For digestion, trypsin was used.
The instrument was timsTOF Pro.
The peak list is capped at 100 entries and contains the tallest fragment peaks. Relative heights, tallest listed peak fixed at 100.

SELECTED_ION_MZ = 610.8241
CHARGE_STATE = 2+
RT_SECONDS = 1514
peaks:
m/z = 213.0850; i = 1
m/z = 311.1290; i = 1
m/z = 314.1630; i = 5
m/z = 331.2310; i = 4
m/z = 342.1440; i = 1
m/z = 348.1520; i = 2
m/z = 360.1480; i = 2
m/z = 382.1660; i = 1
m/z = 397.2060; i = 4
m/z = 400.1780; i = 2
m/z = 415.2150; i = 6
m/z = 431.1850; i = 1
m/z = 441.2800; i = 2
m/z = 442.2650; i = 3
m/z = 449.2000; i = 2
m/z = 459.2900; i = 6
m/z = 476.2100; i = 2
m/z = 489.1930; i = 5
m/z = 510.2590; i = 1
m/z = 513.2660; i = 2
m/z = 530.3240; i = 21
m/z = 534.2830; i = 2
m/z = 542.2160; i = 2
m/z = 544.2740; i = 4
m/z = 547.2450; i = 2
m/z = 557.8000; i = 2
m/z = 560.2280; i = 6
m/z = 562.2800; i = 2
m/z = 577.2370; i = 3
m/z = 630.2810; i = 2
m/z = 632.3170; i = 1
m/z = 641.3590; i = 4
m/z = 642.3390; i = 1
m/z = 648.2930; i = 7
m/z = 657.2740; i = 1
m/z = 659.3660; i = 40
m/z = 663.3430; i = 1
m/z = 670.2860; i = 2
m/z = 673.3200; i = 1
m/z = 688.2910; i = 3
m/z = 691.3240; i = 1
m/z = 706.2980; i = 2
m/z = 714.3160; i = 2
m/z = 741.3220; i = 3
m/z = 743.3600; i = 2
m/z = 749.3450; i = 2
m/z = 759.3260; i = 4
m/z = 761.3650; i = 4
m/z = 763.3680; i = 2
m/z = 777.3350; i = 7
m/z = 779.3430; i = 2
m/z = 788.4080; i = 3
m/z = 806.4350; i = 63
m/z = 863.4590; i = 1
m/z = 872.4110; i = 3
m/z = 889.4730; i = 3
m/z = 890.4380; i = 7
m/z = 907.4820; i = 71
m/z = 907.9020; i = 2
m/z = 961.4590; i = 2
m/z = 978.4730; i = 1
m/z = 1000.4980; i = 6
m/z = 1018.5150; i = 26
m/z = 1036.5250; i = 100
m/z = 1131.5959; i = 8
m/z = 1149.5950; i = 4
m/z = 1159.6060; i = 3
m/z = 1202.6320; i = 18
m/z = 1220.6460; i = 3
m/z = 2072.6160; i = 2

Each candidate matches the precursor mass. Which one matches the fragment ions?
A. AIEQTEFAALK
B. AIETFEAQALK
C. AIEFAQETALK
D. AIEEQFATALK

Option B: AIETFEAQALK.

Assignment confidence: 0.99
Matched peaks:
b3 314.1630
y3 331.2310
FEA internal 348.1520
b4-18 397.2060
EAQA internal 400.1780
b4 415.2150
y4-18 441.2800
y4-17 442.2650
TFEA internal 449.2000
y4 459.2900
FEAQ internal 476.2100
y9-17^2+ 510.2590
y5 530.3240
b5-18 544.2740
b5 562.2800
y6-18 641.3590
y6-17 642.3390
y6 659.3660
b6-18 673.3200
b6 691.3240
y7 806.4350
b8-18 872.4110
y8-18 889.4730
y8 907.4820
b9 961.4590
y9-18 1018.5150
y9 1036.5250
y10-18 1131.5959
y10 1149.5950
p 1220.6460